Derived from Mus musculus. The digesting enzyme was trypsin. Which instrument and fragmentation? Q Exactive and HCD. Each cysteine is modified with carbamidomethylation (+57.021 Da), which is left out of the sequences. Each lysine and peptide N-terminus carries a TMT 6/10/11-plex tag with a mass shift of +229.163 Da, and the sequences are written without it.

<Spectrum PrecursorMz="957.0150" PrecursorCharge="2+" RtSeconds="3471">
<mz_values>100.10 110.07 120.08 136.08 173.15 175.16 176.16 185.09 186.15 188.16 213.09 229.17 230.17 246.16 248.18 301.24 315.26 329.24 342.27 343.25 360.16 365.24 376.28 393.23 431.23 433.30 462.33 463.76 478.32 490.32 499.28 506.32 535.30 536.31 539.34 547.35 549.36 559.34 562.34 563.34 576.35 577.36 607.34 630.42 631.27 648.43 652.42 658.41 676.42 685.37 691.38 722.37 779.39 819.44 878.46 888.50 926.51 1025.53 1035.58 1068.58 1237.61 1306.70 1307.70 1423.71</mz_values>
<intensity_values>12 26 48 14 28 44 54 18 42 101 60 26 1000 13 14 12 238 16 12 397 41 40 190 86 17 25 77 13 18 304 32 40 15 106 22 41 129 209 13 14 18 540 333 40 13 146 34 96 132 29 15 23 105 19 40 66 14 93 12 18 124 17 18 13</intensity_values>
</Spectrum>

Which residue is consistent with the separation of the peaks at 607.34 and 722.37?
gap=115.03; residue=aspartate (D); residue mass=115.03

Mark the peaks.
230.17: tag ion, 577.36: b3+, 343.25: b1+, 607.34: y3+, 490.32: b2+, 315.26: a1+, 559.34: b3-H2O+, 376.28: y1+, 648.43: a4+, 676.42: b4+, 549.36: a3+, 1237.61: y9+, 536.31: y2+, 779.39: y5+, 658.41: b4-H2O+, 1025.53: y7+, 462.33: a2+, 888.50: b6+, 213.09: internal PD, 120.08: imm. F, 360.16: internal PDF, 878.46: y6+, 722.37: y4+, 185.09: internal PD-CO, 1307.70: b10+ 13C, 1306.70: b10+, 431.23: internal FSVP, 631.27: internal PDFVGD, 1423.71: y11+, 1035.58: b7+

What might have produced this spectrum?
LFSVPDFVGDACK [99%]

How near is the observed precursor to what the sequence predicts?
The mass error is -0.8 ppm, as the calculated m/z is 957.0158.